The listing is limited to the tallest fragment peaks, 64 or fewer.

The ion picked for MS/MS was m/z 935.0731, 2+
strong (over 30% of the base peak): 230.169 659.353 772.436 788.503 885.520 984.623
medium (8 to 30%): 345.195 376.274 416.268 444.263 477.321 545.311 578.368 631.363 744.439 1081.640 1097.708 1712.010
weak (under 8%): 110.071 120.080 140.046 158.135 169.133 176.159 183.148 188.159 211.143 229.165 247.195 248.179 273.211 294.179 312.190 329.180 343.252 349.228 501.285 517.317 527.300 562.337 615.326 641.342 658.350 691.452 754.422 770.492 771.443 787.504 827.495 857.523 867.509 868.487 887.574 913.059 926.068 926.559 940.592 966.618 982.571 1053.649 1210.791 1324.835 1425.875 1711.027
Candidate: (tmt)-DVTNILPVPLTTK(tmt), 99%
Modifications: a TMT 6/10/11-plex tag on the N-terminus and a TMT 6/10/11-plex tag on K13
Formula: C80[13C]8H151N17[15N]2O24
Share of listed intensity explained: 91%
Protein: Uncharacterized protein (NEMVEDRAFT_v1g213259, A7SJL2)
Residues: 113-125
Protein's organism: Nematostella vectensis
Observed mass: 1868.132 Da
Termini: one end was not made by the enzyme
Peak identities: {"183.148": "internal LP-CO", "211.143": "internal LP", "230.169": "whole tag", "294.179": "internal PVP", "312.190": "internal PLT", "329.180": "internal TNI", "345.195": "b(1)", "376.274": "y(1)", "416.268": "a(2)", "444.263": "b(2)", "477.321": "y(2)", "517.317": "a(3)", "527.300": "b(3)-H2O", "545.311": "b(3)", "578.368": "y(3)", "631.363": "a(4)", "641.342": "b(4)-H2O", "659.353": "b(4)", "691.452": "y(4)", "744.439": "a(5)", "754.422": "b(5)-H2O", "770.492": "y(5)-H2O", "772.436": "b(5)", "788.503": "y(5)", "857.523": "a(6)", "867.509": "b(6)-H2O", "868.487": "b(6)-NH3", "885.520": "b(6)", "887.574": "y(6)", "926.068": "parent-H2O 2+", "926.559": "parent-NH3 2+", "966.618": "y(7)-H2O", "982.571": "b(7)", "984.623": "y(7)", "1053.649": "a(8)", "1081.640": "b(8)", "1097.708": "y(8)", "1210.791": "y(9)", "1324.835": "y(10)", "1425.875": "y(11)"}

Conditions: Taxonomy: Nematostella vectensis. Experimental condition: material: decellularized mesoglea (extracellular matrix). The proteins underwent trypsin digestion. The instrument was Q Exactive.